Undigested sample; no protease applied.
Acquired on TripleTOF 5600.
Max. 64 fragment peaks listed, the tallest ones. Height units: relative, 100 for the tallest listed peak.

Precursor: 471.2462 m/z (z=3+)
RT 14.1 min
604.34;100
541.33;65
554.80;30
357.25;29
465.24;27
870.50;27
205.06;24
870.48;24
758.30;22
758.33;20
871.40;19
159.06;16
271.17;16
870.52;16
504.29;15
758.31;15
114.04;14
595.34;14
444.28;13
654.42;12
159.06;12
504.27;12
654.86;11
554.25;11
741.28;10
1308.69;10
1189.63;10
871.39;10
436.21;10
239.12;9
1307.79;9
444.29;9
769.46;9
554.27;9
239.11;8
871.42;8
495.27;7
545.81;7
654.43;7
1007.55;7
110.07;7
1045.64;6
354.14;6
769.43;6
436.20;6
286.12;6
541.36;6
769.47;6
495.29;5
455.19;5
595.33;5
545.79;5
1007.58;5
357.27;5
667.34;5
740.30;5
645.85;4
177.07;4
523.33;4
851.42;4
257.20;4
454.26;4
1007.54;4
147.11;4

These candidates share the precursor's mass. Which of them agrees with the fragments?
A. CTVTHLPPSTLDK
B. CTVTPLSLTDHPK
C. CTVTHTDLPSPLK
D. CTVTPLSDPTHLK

CTVTHTDLPSPLK, choice C.

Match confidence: almost certain
Identified fragments: Imm-H (110.07), y(1) (147.11), b(2) (205.06), y(5)++ (271.17), b(3)-H2O (286.12), int HTD (354.14), y(3) (357.25), b(8)++ (436.20), y(4) (444.28), int THTD (455.19), p-H2O+++ (465.24), y(9)-H2O++ (495.27), y(9)++ (504.29), y(5)-H2O (523.33), y(5) (541.33), y(10)-H2O++ (545.79), y(10)++ (554.80), y(11)-H2O++ (595.33), y(11)++ (604.34), y(12)-H2O++ (645.85), y(6) (654.42), y(12)++ (654.86), b(7)-H2O (740.30), b(7) (758.31), y(7) (769.46), y(8) (870.50), b(8) (871.40), y(9) (1007.55), y(12) (1308.69)